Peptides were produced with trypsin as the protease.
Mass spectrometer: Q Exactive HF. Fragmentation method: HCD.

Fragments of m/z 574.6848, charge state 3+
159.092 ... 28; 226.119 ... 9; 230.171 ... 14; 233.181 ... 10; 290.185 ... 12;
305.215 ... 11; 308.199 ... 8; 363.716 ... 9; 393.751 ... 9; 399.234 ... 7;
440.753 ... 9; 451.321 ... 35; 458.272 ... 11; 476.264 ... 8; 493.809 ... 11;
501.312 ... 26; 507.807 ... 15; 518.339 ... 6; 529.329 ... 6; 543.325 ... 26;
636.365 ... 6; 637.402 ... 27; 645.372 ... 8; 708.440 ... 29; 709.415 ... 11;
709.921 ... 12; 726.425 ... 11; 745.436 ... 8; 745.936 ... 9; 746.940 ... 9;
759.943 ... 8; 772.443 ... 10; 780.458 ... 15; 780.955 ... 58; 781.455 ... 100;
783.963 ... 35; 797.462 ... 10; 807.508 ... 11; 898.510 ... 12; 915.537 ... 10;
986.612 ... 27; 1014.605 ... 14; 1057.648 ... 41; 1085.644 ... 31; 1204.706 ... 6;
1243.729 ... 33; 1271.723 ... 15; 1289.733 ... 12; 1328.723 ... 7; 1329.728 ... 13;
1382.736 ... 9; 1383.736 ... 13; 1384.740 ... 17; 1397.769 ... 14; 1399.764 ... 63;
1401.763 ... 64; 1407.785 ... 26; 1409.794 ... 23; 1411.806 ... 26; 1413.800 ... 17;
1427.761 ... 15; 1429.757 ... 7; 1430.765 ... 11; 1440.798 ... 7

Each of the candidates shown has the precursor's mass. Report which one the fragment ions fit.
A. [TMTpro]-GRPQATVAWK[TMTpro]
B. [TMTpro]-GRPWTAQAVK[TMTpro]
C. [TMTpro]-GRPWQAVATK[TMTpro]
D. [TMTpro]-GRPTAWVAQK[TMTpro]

Best fit: A
Matched b and y fragment ions: 15 for A, 6 for B, 6 for C and 6 for D.

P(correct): 99%
Ion assignments: imm. W = 159.092 | whole tag = 305.215 | b3^2 = 308.199 | b4-17^2 = 363.716 | b5-17^2 = 399.234 | y1 = 451.321 | b6^2 = 458.272 | b2-17 = 501.312 | b7^2 = 507.807 | b2 = 518.339 | b8^2 = 543.325 | b9^2 = 636.365 | y2 = 637.402 | y3 = 708.440 | b4-17 = 726.425 | b5-17 = 797.462 | y4 = 807.508 | b6-17 = 898.510 | b6 = 915.537 | a7 = 986.612 | b7 = 1014.605 | a8 = 1057.648 | b8 = 1085.644 | y8 = 1204.706 | a9 = 1243.729 | b9 = 1271.723